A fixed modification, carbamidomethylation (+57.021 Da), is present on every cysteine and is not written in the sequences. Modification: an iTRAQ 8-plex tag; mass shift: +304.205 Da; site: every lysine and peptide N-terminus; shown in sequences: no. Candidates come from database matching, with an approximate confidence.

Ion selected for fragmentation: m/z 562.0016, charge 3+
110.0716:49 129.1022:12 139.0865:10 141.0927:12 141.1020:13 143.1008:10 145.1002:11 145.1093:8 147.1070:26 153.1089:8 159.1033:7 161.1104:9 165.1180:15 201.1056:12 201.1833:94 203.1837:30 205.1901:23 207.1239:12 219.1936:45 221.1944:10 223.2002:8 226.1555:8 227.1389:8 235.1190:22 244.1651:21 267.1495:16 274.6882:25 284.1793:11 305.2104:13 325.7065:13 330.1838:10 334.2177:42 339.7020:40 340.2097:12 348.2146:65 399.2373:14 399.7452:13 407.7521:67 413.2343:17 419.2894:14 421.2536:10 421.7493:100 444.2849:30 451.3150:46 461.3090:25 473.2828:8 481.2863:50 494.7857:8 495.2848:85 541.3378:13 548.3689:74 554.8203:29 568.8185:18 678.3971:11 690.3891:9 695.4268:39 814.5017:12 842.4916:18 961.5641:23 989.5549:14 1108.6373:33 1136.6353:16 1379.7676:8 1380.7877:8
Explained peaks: 451.3150 (y(1) +K), 548.3689 (y(2) +P), 274.6882 (y(2)^2), 461.3090 (b(1) +R), 695.4268 (b(3) +PH), 348.2146 (b(3)^2), 842.4916 (b(4) +F), 421.7493 (b(4)^2), 989.5549 (b(5) +F), 495.2848 (b(5)^2), 1136.6353 (b(6) +F), 568.8185 (b(6)^2), 541.3378 (b(2)-17), 678.3971 (b(3)-17), 339.7020 (b(3)-17^2), 413.2343 (b(4)-17^2), 814.5017 (a(4)), 961.5641 (a(5)), 1108.6373 (a(6)), 207.1239 (internal-PH-28), 235.1190 (internal-PH), 110.0716 (Imm-H), 305.2104 (tag ion)
Sequences that fit:
1. RPHFFFPK (probable, 95%)
Modified residues: only the fixed ones
Error: -2.4 ppm
Protein: Clusterin (CLU, P10909)
Protein positions: 215-222
Organism: Homo sapiens
Stretches of unproven order: P2-H3

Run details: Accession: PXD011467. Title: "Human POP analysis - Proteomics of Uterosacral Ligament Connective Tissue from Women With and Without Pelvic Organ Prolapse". The material is from Homo sapiens. Recorded for this sample: material: uterosacral ligament connective tissue. Cleaved with trypsin. Note that the instrument was Q Exactive.